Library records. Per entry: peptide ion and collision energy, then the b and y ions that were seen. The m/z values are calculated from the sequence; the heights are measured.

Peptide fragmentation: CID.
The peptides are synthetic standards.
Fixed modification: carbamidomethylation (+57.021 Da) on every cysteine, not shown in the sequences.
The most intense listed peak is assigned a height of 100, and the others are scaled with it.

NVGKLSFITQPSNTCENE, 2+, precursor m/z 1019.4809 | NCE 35
• 391.146/1 "y3"
• 399.235/1 "b4"
• 512.319/2 "b5"
• 551.177/1 "y4"
• 593.335/1 "b11++"
• 599.351/3 "b6"
• 652.224/2 "y5"
• 744.396/1 "b14++"
• 746.420/8 "b7"
• 766.267/1 "y6"
• 824.412/1 "b15++"
• 853.299/1 "y7"
• 859.504/20 "b8"
• 884.415/1 "y15++"
• 912.925/18 "y16++"
• 945.954/5 "b17++"
• 950.352/100 "y8"
• 960.551/11 "b9"
• 962.459/4 "y17++"
• 1078.411/10 "y9"
• 1088.610/74 "b10"
• 1179.458/22 "y10"
• 1185.663/1 "b11"
• 1272.695/2 "b12"
• 1292.542/11 "y11"
• 1386.738/2 "b13"
• 1439.611/5 "y12"
• 1487.785/2 "b14"
• 1526.643/3 "y13"
• 1639.727/2 "y14"
• 1647.816/1 "b15"
• 1767.822/1 "y15"
• 1776.859/1 "b16"
• 1824.843/1 "y16"

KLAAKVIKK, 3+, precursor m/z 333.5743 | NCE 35
• 147.113/10 "y1"
• 157.115/1 "b3++"
• 194.650/1 "y3++"
• 242.186/3 "b2"
• 244.184/37 "y4++"
• 256.681/7 "b5++"
• 275.208/4 "y2"
• 306.216/10 "b6++"
• 308.231/6 "y5++"
• 313.223/1 "b3"
• 362.758/1 "b7++"
• 379.268/23 "y7++"
• 384.261/8 "b4"
• 388.292/14 "y3"
• 426.805/21 "b8++"
• 435.810/100 "y8++"
• 487.360/10 "y4"
• 512.355/11 "b5"
• 611.424/2 "b6"
• 686.492/1 "y6"
• 724.508/2 "b7"

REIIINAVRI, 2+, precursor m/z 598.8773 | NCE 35
• 286.151/10 "b2"
• 286.679/3 "y5++"
• 288.203/5 "y2"
• 313.205/3 "b5++"
• 343.221/1 "y6++"
• 370.227/6 "b6++"
• 387.271/4 "y3"
• 399.235/9 "b3"
• 405.745/14 "b7++"
• 455.279/3 "b8++"
• 456.305/4 "y8++"
• 458.309/5 "y4"
• 512.319/23 "b4"
• 520.827/5 "y9++"
• 533.330/100 "b9++"
• 572.352/14 "y5"
• 625.403/17 "b5"
• 685.436/15 "y6"
• 739.446/20 "b6"
• 798.520/21 "y7"
• 810.483/37 "b7"
• 909.552/44 "b8"
• 911.604/33 "y8"
• 1040.646/37 "y9"
• 1065.653/1 "b9"

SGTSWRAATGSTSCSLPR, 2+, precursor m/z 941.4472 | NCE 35
• 272.172/13 "y2"
• 333.140/2 "b4"
• 385.256/9 "y3"
• 472.288/9 "y4"
• 488.236/7 "b10++"
• 519.220/4 "b5"
• 531.752/5 "b11++"
• 533.253/2 "y10++"
• 568.772/5 "y11++"
• 582.276/18 "b12++"
• 604.290/1 "y12++"
• 632.318/12 "y5"
• 675.321/27 "b6"
• 682.341/12 "y13++"
• 719.350/25 "y6"
• 746.358/19 "b7"
• 749.323/7 "b15++"
• 775.381/23 "y14++"
• 805.865/2 "b16++"
• 817.395/16 "b8"
• 818.897/29 "y15++"
• 820.398/23 "y7"
• 854.391/21 "b17++"
• 897.931/61 "y17++"
• 907.430/28 "y8"
• 964.452/46 "y9"
• 975.464/8 "b10"
• 1062.496/20 "b11"
• 1065.499/73 "y10"
• 1136.536/65 "y11"
• 1163.544/13 "b12"
• 1207.574/100 "y12"
• 1250.576/12 "b13"
• 1363.675/3 "y13"
• 1410.607/6 "b14"
• 1497.639/21 "b15"
• 1610.723/50 "b16"

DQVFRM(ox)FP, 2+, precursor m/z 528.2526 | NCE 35
• 244.093/32 "b2"
• 263.139/7 "y2"
• 283.641/1 "y4++"
• 343.161/16 "b3"
• 357.176/1 "y5++"
• 397.187/100 "b6++"
• 406.710/3 "y6++"
• 410.174/3 "y3"
• 470.721/47 "b7++"
• 470.739/47 "y7++"
• 490.230/8 "b4"
• 566.276/14 "y4"
• 646.331/4 "b5"
• 713.344/46 "y5"
• 793.366/16 "b6"
• 812.412/43 "y6"
• 940.435/87 "b7"
• 940.471/87 "y7"

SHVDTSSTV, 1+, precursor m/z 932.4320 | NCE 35
• 306.166/5 "y3"
• 324.167/31 "b3"
• 393.198/1 "y4"
• 439.194/36 "b4"
• 494.246/5 "y5"
• 540.241/36 "b5"
• 609.273/48 "y6"
• 627.273/54 "b6"
• 708.341/17 "y7"
• 714.305/46 "b7"
• 815.353/100 "b8"
• 845.400/6 "y8"